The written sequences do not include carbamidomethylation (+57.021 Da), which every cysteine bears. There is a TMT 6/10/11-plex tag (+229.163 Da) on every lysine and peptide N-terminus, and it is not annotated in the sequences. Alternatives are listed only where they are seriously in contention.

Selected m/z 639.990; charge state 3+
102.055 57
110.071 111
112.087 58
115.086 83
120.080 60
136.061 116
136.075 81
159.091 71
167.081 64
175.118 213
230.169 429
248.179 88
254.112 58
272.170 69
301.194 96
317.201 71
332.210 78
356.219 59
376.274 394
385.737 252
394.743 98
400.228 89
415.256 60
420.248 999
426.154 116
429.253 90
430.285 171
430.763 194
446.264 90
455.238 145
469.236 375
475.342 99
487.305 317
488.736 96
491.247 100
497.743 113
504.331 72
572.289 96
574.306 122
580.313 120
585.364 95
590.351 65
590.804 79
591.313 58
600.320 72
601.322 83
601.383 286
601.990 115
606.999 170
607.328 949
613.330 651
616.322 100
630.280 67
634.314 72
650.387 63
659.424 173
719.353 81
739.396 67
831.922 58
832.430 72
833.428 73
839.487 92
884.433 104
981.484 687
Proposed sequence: SLPSRS[Phospho]PPNTPNWR, near certain, 98%
Formula: C78[13C]4H130N24[15N]O26P; Explained intensity: 46%; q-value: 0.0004; From protein: protein-tyrosine-phosphatase (ptpn3, F1QLN8); Protein positions: 351-364; Observed mass: 1916.948 Da; Residues whose order the peaks leave open: P3-R5, P8-T10, P11-W13
Matched peaks: 112.087 = imm. R-17; 159.091 = imm. W; 175.118 = y1; 230.169 = tag ion; 317.201 = b1; 385.737 = b5^2; 420.248 = b6-98^2; 430.285 = b2; 469.236 = b6^2; 491.247 = y8^2; 572.289 = y4; 607.328 = prec-98^3; 634.314 = prec-17^3; 839.487 = b6-98; 884.433 = y7; 981.484 = y8

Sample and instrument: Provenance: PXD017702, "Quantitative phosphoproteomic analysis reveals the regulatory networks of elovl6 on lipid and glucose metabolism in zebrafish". Sample from Danio rerio. The study asks how loss of the fatty acid elongase elovl6 rewires lipid and glucose metabolism in zebrafish liver. Livers of wild-type and elovl6 knockout fish (three fish pooled per sample, three samples per genotype) were analysed by transcriptomics, TMT proteomics and TMT phosphoproteomics. These runs are high-pH fractions of one TMT-labelled, phosphopeptide-enriched pool holding both genotypes. The sample: material: liver; extract: IMAC phosphopeptide enrichment; tmt mix: wild type and elovl6 knockout livers. Proteins were digested with trypsin. The instrument in this experiment was Q Exactive Plus; ions were fragmented by HCD.